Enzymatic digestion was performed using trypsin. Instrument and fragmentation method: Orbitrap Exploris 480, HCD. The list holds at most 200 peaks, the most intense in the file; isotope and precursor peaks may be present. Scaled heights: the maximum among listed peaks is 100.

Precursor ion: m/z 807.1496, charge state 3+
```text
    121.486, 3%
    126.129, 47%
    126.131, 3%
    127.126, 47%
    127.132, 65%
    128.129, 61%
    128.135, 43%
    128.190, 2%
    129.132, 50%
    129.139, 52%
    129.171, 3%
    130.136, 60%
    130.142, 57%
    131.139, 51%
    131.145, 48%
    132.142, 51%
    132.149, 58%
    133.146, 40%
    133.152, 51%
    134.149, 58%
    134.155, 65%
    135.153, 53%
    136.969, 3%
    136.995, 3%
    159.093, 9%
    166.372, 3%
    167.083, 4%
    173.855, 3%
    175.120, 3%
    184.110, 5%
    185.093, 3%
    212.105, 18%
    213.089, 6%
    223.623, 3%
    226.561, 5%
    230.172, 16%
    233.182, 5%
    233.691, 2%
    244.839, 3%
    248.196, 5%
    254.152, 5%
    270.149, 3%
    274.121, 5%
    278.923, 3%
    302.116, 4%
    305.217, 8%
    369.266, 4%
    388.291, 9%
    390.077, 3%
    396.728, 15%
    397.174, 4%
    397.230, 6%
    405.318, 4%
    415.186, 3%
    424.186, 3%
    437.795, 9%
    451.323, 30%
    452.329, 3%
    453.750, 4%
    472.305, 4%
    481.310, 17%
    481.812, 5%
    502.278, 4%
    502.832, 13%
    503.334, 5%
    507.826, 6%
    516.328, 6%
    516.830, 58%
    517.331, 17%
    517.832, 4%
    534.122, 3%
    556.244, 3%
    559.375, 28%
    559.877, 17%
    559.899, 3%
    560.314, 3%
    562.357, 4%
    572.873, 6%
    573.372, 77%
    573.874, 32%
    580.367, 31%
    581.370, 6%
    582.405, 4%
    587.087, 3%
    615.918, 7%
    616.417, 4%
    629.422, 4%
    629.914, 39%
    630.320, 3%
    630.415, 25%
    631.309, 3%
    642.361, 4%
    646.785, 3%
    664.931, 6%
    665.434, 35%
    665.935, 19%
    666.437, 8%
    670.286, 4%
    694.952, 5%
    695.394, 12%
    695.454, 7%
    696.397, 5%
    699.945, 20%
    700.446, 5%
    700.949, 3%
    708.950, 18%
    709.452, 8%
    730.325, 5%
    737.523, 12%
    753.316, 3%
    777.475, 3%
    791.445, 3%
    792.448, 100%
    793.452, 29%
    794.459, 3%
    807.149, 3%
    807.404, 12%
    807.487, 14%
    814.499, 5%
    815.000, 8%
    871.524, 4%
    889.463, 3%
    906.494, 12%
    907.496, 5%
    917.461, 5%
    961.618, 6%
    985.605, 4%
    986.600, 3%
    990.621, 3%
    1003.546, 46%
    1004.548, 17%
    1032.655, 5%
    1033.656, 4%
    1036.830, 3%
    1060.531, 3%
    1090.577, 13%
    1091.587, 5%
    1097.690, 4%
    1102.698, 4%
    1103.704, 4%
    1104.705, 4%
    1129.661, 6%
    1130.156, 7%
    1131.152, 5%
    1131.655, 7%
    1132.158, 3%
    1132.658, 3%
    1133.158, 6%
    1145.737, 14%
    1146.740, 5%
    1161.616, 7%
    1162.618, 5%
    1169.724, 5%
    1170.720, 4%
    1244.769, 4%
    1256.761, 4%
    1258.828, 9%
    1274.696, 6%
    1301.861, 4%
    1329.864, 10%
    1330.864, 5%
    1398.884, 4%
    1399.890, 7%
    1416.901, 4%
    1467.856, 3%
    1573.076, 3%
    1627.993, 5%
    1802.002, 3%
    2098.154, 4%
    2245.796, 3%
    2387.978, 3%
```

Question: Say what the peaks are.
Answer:
reporter ion	126.13
reporter ion	126.13
reporter ion	127.13
reporter ion	127.13
reporter ion	128.13
reporter ion	128.14
reporter ion	129.13
reporter ion	129.14
reporter ion	130.14
reporter ion	130.14
reporter ion	131.14
reporter ion	131.15
reporter ion	132.14
reporter ion	132.15
reporter ion	133.15
reporter ion	133.15
reporter ion	134.15
reporter ion	134.16
reporter ion	135.15
SP-18 internal	167.08
PN-28 internal	184.11
SP internal	185.09
PN internal	212.11
PD internal	213.09
whole tag	305.22
b1^2	369.27
y4^2	396.73
y4^2+i	397.23
PNPD internal	424.19
b2^2	437.80
y1	451.32
y1+i	452.33
y5^2	453.75
b3-18^2	472.31
b3^2	481.31
b3^2+i	481.81
y6^2	502.28
b4-18^2	507.83
b4^2	516.83
b4^2+i	517.33
b4^2+2i	517.83
y2-18	562.36
b5^2	573.37
b5^2+i	573.87
y2	580.37
y2+i	581.37
b6^2	629.91
b6^2+i	630.42
b7^2	665.43
b7^2+i	665.94
b7^2+2i	666.44
y3	695.39
y3+i	696.40
b8-18^2	699.95
b8-18^2+i	700.45
b8-18^2+2i	700.95
b8^2	708.95
b8^2+i	709.45
b1	737.52
y4	792.45
y4+i	793.45
y4+2i	794.46
precursor^3	807.15
b10^2	814.50
b10^2+i	815.00
y5-17	889.46
y5	906.49
y5+i	907.50
b3	961.62
y6	1003.55
y6+i	1004.55
b4	1032.66
b4+i	1033.66
y7	1090.58
y7+i	1091.59
b5	1145.74
b5+i	1146.74
y8	1161.62
y8+i	1162.62
b6	1258.83
y9	1274.70
a7	1301.86
b7	1329.86
b7+i	1330.86
b8-18	1398.88
b8	1416.90
b10	1627.99

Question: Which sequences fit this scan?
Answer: [TMTpro]-K[TMTpro]HSAILASPNPDEK[TMTpro] (0.99)

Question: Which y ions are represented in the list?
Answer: y1, y2, y3, y4, y5, y6, y7, y8 and y9.

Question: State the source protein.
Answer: Syntaxin-1A (Stx1a, O35526), residues 57 to 70.